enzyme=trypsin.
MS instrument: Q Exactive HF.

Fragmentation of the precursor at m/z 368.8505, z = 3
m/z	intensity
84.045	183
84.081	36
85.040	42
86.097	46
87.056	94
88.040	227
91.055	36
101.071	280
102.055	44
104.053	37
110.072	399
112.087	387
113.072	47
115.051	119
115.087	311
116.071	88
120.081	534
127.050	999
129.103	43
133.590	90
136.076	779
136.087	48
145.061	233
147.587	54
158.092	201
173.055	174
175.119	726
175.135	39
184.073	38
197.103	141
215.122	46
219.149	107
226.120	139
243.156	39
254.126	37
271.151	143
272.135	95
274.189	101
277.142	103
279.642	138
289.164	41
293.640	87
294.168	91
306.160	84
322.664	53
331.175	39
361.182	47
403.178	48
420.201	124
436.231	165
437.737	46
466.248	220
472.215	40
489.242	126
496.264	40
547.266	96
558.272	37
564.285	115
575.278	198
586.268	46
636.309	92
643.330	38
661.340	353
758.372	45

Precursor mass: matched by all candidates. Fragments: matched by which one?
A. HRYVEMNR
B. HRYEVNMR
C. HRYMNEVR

B; HRYEVNMR.

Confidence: firm
Identified fragments: 84.045: immonium E-H2O, 87.056: immonium N, 102.055: immonium E, 104.053: immonium M, 110.072: immonium H, 112.087: immonium R-NH3, 136.076: immonium Y, 147.587: b(2)²⁺, 158.092: y(1)-NH3, 175.119: y(1), 277.142: b(2)-NH3, 293.640: b(4)²⁺, 294.168: b(2), 306.160: y(2), 403.178: y(3)-NH3, 420.201: y(3), 586.268: b(4)